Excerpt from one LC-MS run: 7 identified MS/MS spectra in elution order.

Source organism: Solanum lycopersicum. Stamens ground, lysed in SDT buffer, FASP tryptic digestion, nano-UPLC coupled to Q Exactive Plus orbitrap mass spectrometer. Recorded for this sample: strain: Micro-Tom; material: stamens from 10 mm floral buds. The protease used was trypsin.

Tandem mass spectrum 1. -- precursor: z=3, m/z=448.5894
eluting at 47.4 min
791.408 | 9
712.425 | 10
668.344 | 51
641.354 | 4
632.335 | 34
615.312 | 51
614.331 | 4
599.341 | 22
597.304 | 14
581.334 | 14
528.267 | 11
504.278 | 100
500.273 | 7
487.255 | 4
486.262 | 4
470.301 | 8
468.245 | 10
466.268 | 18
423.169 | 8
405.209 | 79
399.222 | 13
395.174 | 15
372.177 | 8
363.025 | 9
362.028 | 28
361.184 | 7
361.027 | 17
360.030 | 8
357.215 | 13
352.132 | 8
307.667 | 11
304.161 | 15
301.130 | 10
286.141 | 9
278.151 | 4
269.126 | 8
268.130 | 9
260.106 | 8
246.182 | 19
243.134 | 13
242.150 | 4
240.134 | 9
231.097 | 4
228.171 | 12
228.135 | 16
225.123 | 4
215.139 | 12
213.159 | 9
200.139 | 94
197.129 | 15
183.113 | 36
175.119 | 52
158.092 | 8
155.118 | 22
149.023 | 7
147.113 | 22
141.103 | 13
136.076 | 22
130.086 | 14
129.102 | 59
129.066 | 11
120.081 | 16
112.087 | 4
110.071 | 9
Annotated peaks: 112.087 = imm. R-NH3 | 158.092 = y1-NH3 | 175.119 = y1 | 228.171 = b2 | 304.161 = y2 | 307.667 = y5-H2O++ | 357.215 = b3 | 372.177 = internal EIE | 405.209 = y3 | 470.301 = b4 | 487.255 = y4-NH3 | 500.273 = internal KEIE | 504.278 = y4 | 581.334 = b5-H2O | 599.341 = b5 | 614.331 = y5-H2O | 615.312 = y5-NH3 | 632.335 = y5 | 712.425 = b6
Call: VKEIELQVTER [98%]
Modifications: none | Elemental formula: C58H102N16O20 | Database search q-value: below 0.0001 | Order taken from the database: V1-K2

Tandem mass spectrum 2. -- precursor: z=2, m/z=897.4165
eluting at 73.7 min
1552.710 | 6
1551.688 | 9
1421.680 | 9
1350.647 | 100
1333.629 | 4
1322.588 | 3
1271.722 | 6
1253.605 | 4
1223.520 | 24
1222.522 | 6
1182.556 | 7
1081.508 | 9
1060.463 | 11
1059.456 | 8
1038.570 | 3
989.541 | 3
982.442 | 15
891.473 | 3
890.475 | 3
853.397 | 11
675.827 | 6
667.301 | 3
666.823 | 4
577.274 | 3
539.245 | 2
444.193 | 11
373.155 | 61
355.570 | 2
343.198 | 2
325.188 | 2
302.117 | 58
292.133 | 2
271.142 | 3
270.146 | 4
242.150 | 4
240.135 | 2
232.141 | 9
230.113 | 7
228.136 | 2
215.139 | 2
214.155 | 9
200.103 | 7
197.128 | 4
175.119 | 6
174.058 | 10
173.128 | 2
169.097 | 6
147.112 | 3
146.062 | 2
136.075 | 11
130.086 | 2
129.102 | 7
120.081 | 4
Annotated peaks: 120.081 = imm. F | 146.062 = a1 | 169.097 = internal AP | 174.058 = b1 | 175.119 = y1 | 200.103 = internal QA | 228.136 = internal VQ | 232.141 = y2 | 240.135 = internal AAP | 270.146 = internal PAT | 271.142 = internal QAA | 302.117 = b2 | 373.155 = b3 | 444.193 = b4 | 539.245 = y4 | 666.823 = y12-H2O++ | 667.301 = y5 | 675.827 = y12++ | 853.397 = y7 | 982.442 = y8 | 1081.508 = y9 | 1182.556 = y10 | 1253.605 = y11 | 1333.629 = y12-NH3 | 1350.647 = y12 | 1421.680 = y13
Call: (+42.01)-MQAAPATVESVQC(+57.02)FGR [99%]
Modifications: acetylation on the N-terminus and carbamidomethylation on C13 | Elemental formula: C75H120N22O25S2 | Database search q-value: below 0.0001 | Order taken from the database: S10-V11, C13-F14
Likely co-fragmented peptide: QITQVYGFYDEC(+57.02)LR, 2+, precursor 896.42. Ions: 242.150 = b2 | 343.198 = b3 | 577.274 = y4 | 1059.456 = y8 | 1222.522 = y9

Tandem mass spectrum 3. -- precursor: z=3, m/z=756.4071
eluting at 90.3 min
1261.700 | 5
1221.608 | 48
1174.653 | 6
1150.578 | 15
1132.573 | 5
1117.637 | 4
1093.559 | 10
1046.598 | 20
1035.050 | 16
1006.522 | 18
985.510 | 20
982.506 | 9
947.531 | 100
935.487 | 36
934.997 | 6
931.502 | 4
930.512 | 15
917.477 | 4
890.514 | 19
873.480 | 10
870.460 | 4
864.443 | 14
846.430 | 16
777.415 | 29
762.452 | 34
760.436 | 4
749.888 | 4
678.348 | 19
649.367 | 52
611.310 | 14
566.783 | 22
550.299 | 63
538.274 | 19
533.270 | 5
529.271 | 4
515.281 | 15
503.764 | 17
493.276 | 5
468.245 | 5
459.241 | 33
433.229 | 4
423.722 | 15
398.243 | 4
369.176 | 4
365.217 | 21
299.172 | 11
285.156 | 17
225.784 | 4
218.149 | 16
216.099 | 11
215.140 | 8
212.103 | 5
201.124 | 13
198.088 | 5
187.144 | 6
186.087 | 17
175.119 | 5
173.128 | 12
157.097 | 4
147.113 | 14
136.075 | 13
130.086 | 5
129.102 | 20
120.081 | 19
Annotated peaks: 120.081 = imm. F | 129.102 = y1-H2O | 130.086 = y1-NH3 | 136.075 = imm. Y | 147.113 = y1 | 157.097 = internal VG | 186.087 = internal GQ | 198.088 = internal ASG-H2O | 201.124 = y2-NH3 | 216.099 = internal ASG | 218.149 = y2 | 285.156 = internal VGQ | 299.172 = internal GQL | 365.217 = y3 | 398.243 = internal VGQL | 423.722 = b8-H2O++ | 459.241 = b9-H2O++ | 468.245 = b9++ | 493.276 = y4 | 503.764 = b10++ | 515.281 = b5 | 533.270 = y5-NH3 | 538.274 = b11-H2O++ | 550.299 = y5 | 566.783 = b12-H2O++ | 611.310 = b13++ | 649.367 = y6 | 678.348 = b6 | 762.452 = y7 | 777.415 = b7 | 846.430 = b8-H2O | 864.443 = b8 | 873.480 = y8-NH3 | 890.514 = y8 | 917.477 = b9-H2O | 930.512 = y9-NH3 | 935.487 = b9 | 947.531 = y9 | 1006.522 = b10 | 1046.598 = y10 | 1093.559 = b11 | 1117.637 = y11 | 1132.573 = b12-H2O | 1150.578 = b12 | 1174.653 = y12 | 1221.608 = b13 | 1261.700 = y13
Call: KGETVYVSAASGAVGQLVGQFAK [99%]
Modifications: none | Elemental formula: C101H163N27O32 | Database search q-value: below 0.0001 | Order taken from the database: K1-V5

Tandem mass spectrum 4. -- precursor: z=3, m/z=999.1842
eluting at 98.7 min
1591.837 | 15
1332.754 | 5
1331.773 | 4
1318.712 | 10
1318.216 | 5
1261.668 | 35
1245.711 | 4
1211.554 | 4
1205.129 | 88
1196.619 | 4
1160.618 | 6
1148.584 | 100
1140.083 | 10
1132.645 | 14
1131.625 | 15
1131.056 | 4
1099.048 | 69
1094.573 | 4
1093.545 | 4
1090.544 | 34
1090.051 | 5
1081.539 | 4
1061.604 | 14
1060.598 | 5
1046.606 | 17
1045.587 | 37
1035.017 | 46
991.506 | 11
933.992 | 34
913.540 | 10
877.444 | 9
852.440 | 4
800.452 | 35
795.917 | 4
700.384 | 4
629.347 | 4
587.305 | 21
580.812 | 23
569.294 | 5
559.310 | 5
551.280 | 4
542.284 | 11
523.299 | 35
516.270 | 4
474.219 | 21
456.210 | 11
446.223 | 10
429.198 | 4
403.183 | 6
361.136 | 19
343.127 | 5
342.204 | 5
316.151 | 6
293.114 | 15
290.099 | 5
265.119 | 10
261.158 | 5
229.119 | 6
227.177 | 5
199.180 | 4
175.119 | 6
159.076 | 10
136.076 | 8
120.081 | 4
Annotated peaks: 136.076 = imm. Y | 159.076 = b2 | 175.119 = y1 | 199.180 = internal LL-CO | 227.177 = internal LL | 229.119 = internal DL | 265.119 = internal YT | 290.099 = internal SSD | 316.151 = internal SDL | 342.204 = internal DLL | 343.127 = b4-H2O | 361.136 = b4 | 403.183 = internal SSDL | 446.223 = a5 | 456.210 = b5-H2O | 474.219 = b5 | 523.299 = y9++ | 559.310 = a6 | 569.294 = b6-H2O | 580.812 = y10++ | 587.305 = b6 | 700.384 = b7 | 795.917 = y14++ | 877.444 = y15++ | 933.992 = y16++ | 991.506 = y17++ | 1035.017 = y18++ | 1045.587 = y9 | 1090.051 = y19-H2O++ | 1090.544 = y19-NH3++ | 1099.048 = y19++ | 1140.083 = y20-NH3++ | 1148.584 = y20++ | 1160.618 = y10 | 1196.619 = y21-NH3++ | 1205.129 = y21++ | 1261.668 = y22++ | 1318.216 = y23++ | 1318.712 = y23++ isotope
Call: ASSDLLLVQSDLYTLTDDGYVIRNPAR [99%]
Modifications: none | Elemental formula: C131H211N35O45 | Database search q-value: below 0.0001 | Order taken from the database: A1-S2, S3-D4, T14-D17, G19-A26

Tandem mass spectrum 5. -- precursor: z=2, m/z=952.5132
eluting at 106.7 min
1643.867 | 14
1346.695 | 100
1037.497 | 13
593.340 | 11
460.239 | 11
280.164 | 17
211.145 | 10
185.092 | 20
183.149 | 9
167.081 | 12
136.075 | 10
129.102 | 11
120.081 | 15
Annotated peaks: 120.081 = imm. F | 167.081 = internal PS-H2O | 183.149 = internal IP-CO | 185.092 = internal PS | 211.145 = internal IP | 593.340 = y5 | 1037.497 = y9 | 1346.695 = y12 | 1643.867 = y15
Call: LFPSIPLVAEEDSAFLR [90%]
Modifications: none | Elemental formula: C89H138N20O26 | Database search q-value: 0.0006 | Order taken from the database: L1-F2, P3-I5, P6-V8, A9-D12, S13-R17

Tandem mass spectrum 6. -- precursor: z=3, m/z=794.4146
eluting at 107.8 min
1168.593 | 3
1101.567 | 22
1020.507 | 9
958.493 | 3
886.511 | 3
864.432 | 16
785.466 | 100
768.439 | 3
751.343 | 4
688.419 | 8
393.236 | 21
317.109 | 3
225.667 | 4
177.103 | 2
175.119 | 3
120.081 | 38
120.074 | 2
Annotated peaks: 120.081 = imm. F | 175.119 = y1 | 317.109 = internal GSGD | 393.236 = y7++ | 688.419 = y6 | 751.343 = b7 | 768.439 = y7-NH3 | 785.466 = y7 | 864.432 = b8 | 1020.507 = b10 | 1101.567 = y11
Call: YPFANTGIVGFIGSGDPPFVGIR [90%]
Modifications: none | Elemental formula: C113H165N27O30 | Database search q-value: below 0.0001 | Order taken from the database: Y1-G7, V9-G10, F11-I12, G13-D16, P18-I22

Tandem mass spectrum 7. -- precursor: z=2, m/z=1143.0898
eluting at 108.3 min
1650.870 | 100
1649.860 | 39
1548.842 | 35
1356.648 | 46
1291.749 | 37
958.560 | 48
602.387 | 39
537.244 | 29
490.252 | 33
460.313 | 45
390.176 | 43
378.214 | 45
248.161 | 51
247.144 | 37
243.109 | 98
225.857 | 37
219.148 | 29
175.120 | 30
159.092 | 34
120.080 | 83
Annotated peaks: 120.080 = imm. F | 219.148 = a2 | 243.109 = internal NQ | 247.144 = b2 | 248.161 = y2 | 390.176 = internal FNQ | 460.313 = y4 | 537.244 = internal FNQF | 602.387 = y6 | 958.560 = y9 | 1291.749 = y12 | 1548.842 = y14 | 1649.860 = y15
Call: VFNQFTEQFSVNELAALVTK [90%]
Modifications: none | Elemental formula: C105H161N25O32 | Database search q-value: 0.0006 | Order taken from the database: V1-F2, N3-F5, E7-Q8, F9-V11, N12-L14, L17-V18, T19-K20